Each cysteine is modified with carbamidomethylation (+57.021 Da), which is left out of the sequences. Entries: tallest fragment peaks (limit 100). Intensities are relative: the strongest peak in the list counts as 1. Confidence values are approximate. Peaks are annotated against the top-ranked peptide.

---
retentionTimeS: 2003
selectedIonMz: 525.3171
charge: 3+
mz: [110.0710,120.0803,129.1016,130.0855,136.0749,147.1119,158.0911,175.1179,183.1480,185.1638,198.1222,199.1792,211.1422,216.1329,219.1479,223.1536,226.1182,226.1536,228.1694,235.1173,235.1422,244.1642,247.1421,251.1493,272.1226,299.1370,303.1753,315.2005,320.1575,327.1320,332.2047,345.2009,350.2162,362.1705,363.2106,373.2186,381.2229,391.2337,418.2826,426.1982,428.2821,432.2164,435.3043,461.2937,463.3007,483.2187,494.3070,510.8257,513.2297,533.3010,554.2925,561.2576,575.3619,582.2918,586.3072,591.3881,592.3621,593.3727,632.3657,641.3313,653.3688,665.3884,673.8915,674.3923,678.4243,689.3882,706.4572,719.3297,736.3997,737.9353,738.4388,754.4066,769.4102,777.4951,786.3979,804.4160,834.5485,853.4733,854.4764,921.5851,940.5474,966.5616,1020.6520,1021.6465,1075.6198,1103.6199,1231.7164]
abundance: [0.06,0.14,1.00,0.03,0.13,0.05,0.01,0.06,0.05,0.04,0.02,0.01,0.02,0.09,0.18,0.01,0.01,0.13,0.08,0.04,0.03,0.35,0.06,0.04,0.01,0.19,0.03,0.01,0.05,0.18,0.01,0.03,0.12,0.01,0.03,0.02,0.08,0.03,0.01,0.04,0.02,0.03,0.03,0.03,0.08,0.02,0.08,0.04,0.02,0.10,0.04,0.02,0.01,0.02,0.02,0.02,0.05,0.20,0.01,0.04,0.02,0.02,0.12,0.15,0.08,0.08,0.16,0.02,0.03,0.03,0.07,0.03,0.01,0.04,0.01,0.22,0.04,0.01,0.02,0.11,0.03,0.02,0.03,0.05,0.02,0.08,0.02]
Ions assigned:
- y1-H2O, 129.1016
- y2, 244.1642
- y5, 593.3727
- y6, 706.4572
- y11++ iso1, 674.3923
- Y immonium, 136.0749
- y2-H2O, 226.1536
- y11++, 673.8915
- int VIH, 350.2162
- y8, 921.5851
- b2, 228.1694
- y4, 494.3070
- y3, 381.2229
- int IVIH, 463.3007
- H immonium, 110.0710
- y1, 147.1119
- y10++, 592.3621
- int YYV, 426.1982
- y7, 834.5485
- y9++, 510.8257
- b4, 554.2925
- b3, 391.2337
- y9, 1020.6520
- y12++, 737.9353
- y3-H2O, 363.2106
- y8++, 461.2937
- y1-NH3, 130.0855
- b5, 653.3688
- b2-NH3, 211.1422
- int VSKI, 428.2821
- y11-NH3++, 665.3884
- int YYVS, 513.2297
- b3-H2O, 373.2186
- int VSK, 315.2005
Match: VKYYVSKIVIHPK (0.99)
Formula: C77H124N18O17
Precursor mass error: -6.2 ppm
Bonds covered: 12 of 12
Species: Homo sapiens
Observed mass: 1572.929 Da
Residues whose order the peaks leave open: none

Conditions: Taxonomy: Homo sapiens. Enzymatic digestion was performed using trypsin. Precursors were fragmented using HCD.